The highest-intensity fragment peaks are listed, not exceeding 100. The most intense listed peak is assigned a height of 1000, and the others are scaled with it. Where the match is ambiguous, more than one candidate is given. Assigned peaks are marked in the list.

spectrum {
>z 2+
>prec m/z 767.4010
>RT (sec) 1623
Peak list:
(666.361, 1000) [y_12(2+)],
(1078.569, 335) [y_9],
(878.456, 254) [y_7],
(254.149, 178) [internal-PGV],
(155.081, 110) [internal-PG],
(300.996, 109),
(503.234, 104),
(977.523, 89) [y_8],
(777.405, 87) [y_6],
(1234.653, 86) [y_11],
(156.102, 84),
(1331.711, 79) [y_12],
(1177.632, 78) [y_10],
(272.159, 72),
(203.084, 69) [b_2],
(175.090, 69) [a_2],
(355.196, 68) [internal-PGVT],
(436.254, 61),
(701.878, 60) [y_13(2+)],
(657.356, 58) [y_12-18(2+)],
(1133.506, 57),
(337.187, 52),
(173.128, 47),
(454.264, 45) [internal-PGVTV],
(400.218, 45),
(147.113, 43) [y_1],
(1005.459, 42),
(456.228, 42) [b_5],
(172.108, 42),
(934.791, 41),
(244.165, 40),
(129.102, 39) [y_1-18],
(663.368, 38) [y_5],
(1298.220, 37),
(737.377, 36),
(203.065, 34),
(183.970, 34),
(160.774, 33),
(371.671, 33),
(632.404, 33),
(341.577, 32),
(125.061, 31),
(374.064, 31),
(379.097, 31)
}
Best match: MAPGVTVTNSTK[+72.0211]QK
Match confidence: 85%
Chemical formula: C64H112N18O23S
Monoisotopic mass: 1532.7868 Da
Precursor mass error: +0.4 ppm
Measured neutral mass: 1532.787 Da

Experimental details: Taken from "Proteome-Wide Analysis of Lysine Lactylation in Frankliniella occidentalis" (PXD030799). Origin (species): Frankliniella sp. BIOUG14947-G11. Survey of lysine lactylation across the proteome of the western flower thrips, a vector of plant viruses. Whole thrips proteins were digested and lactylated peptides were enriched with an anti-lactyllysine antibody; there are no experimental groups. Sample conditions: material: whole insect; extract: anti-lactyllysine immunoaffinity enrichment. The protease here was trypsin. Instrument used: Q Exactive HF. Fragmentation used: HCD.